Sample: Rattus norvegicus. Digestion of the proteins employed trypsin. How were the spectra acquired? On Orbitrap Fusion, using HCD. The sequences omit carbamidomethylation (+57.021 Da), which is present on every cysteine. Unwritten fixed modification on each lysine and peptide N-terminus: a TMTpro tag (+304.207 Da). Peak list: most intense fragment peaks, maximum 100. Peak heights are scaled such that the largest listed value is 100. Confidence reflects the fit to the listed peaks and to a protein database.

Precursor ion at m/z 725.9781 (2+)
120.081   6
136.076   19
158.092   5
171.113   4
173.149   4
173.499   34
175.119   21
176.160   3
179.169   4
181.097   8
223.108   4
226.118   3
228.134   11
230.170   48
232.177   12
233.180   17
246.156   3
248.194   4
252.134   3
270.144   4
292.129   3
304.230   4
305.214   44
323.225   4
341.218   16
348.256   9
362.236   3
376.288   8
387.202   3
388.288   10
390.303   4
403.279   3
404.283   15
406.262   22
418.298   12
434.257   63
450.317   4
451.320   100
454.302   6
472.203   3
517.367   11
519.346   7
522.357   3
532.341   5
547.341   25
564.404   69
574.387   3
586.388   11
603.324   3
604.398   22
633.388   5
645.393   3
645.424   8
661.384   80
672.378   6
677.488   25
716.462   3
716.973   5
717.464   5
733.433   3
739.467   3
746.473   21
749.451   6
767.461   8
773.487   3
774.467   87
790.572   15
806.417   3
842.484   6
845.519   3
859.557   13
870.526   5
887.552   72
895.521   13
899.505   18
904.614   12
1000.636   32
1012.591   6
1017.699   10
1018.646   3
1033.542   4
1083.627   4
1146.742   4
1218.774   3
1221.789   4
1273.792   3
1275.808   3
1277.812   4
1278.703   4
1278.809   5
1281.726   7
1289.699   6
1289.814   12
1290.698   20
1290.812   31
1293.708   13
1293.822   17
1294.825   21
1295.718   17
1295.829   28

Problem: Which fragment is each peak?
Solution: 451.320 is y(1) | 564.404 is y(2) | 677.488 is y(3) | 790.572 is y(4) | 904.614 is y(5) | 1017.699 is y(6) | 434.257 is b(1) | 547.341 is b(2) | 661.384 is b(3) | 774.467 is b(4) | 887.552 is b(5) | 1000.636 is b(6) | 870.526 is b(5)-NH3 | 406.262 is a(1) | 519.346 is a(2) | 633.388 is a(3) | 746.473 is a(4) | 859.557 is a(5) | 716.973 is p-H2O++ | 717.464 is p-NH3++ | 228.134 is int LN | 341.218 is int LNL | 454.302 is int LNLI | 305.214 is whole tag

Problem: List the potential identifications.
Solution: ELNLIIK
Probability correct: 0.98
Not ruled out: -

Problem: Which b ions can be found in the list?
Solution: b1, b2, b3, b4, b5 and b6.

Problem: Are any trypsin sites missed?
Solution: No, none.

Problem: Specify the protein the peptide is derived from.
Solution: Son of sevenless homolog 1 (Drosophila) (Sos1, A6H9Q3), residues 218 to 224.

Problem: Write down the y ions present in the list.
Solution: y1, y2, y3, y4, y5 and y6.